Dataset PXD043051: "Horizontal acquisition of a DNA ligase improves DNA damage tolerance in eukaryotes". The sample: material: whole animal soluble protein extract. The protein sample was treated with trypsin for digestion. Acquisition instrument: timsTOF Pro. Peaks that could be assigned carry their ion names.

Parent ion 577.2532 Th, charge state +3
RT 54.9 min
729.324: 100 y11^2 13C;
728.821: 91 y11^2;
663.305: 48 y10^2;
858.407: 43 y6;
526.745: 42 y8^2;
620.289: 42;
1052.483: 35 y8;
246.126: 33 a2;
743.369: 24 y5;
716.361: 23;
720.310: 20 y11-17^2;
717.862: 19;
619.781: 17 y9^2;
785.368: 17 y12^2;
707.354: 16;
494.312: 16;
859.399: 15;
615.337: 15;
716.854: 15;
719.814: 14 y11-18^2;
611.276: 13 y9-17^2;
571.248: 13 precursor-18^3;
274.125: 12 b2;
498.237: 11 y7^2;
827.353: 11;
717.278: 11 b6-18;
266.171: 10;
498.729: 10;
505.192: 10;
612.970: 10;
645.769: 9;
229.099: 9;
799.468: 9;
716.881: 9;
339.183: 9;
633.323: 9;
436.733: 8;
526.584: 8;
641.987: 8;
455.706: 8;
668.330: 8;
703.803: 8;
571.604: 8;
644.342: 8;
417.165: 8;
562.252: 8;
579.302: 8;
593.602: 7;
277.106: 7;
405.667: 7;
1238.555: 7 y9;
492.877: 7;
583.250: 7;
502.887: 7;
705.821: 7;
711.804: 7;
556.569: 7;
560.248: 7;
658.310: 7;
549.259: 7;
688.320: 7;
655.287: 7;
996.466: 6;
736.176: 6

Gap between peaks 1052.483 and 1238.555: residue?
Difference 186.072, in line with tryptophan (W) (residue mass 186.079).

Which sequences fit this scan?
C[Carbamidomethyl]LMSWGHDEYLYR (0.99)

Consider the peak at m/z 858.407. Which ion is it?
The ion y6 gives the peak at m/z 858.407; it corresponds to the last 6 residues (DEYLYR), charge 1+.